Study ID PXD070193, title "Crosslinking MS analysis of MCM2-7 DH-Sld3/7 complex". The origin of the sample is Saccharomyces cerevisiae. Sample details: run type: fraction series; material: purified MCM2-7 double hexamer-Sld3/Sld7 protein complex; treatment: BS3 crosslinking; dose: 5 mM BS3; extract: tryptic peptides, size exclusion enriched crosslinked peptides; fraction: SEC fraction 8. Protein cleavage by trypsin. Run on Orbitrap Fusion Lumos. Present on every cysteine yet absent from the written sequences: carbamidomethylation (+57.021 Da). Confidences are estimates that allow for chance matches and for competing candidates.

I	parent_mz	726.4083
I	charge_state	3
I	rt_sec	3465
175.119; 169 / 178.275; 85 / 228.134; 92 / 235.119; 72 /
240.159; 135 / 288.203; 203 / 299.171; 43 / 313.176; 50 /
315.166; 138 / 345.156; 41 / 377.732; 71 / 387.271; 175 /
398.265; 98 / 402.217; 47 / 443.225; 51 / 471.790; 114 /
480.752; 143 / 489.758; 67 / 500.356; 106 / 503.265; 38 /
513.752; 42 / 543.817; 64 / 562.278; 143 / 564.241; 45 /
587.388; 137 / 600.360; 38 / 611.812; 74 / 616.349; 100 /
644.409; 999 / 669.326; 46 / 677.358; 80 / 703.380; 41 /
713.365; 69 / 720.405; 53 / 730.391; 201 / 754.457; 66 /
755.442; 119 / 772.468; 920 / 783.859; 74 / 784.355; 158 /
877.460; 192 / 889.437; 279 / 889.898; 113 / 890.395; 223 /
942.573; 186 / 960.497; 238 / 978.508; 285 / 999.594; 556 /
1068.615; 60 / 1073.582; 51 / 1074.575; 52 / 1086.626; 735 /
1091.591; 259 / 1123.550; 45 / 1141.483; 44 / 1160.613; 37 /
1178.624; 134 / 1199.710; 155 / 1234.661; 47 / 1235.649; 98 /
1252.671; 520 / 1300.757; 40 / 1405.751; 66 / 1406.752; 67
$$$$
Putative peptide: KLCTLNFTLSGK(+42.01)QGSLVIR, 0.90
Mass error: -0.3 ppm | Explained intensity: 76% | From protein: Mitochondrial morphogenesis protein SLD7 (SLD7, Q08457) | Residues: 4-22 | Organism: Saccharomyces cerevisiae | Precursor neutral mass: 2176.203 Da | Stretches of unproven order: K1-C3
Assignments:
644.409,y6
772.468,y7
1086.626,y10
999.594,y9
978.508,b8
1091.591,b9
960.497,b8-18
288.203,y2
730.391,b6
877.460,b7
942.573,y8
387.271,y3
175.119,y1
1199.710,y11
480.752,b8-18^2
315.166,int SGK(+42.01)
587.388,y5
1178.624,b10
755.442,y7-17
471.790,y8^2
500.356,y4
616.349,b5
1235.649,b11
228.134,int LN
377.732,y7-18^2
713.365,b6-17
489.758,b8^2
1406.752,b12+i
754.457,y7-18
1405.751,b12
543.817,y10^2
1068.615,y10-18
720.405,precursor-18^3
1074.575,b9-17
443.225,int SGK(+42.01)Q
1073.582,b9-18
402.217,b3
299.171,int K(+42.01)Q
703.380,b12^2
1300.757,y12
503.265,b4
600.360,y11^2
1160.613,b10-18